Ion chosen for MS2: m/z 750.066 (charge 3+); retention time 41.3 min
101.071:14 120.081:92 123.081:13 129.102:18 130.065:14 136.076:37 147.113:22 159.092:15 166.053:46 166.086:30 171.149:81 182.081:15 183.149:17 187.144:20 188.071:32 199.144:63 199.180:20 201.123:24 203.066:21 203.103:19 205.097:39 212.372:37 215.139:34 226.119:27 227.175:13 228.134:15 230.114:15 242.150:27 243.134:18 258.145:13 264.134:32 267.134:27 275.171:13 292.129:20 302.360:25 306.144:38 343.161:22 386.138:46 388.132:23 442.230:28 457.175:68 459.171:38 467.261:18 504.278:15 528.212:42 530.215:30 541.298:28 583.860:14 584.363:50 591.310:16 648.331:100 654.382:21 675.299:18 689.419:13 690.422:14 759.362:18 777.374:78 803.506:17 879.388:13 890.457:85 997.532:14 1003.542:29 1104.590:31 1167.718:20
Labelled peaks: 147.113: y1; 275.171: y2; 504.278: y4; 591.310: y5; 648.331: y6; 777.374: y7; 890.457: y8; 1003.542: y9; 1104.590: y10; 199.144: b2; 442.230: b5; 541.298: b6; 654.382: b7; 997.532: b10; 129.102: y1-H2O; 258.145: y2-NH3; 759.362: y7-H2O; 171.149: a2; 228.134: VAG internal; 343.161: VAGD internal; 101.071: imm(Q); 120.081: imm(F)
Candidates:
- VVAGDVITQNFTIIEGSTQQK (99%)
PTMs: none | Explained intensity: 43% | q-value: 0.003

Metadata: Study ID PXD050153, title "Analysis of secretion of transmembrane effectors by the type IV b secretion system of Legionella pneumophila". The sample comes from Legionella pneumophila. Protein cleavage by trypsin. Tandem mass spectra were obtained on Q Exactive by means of HCD fragmentation.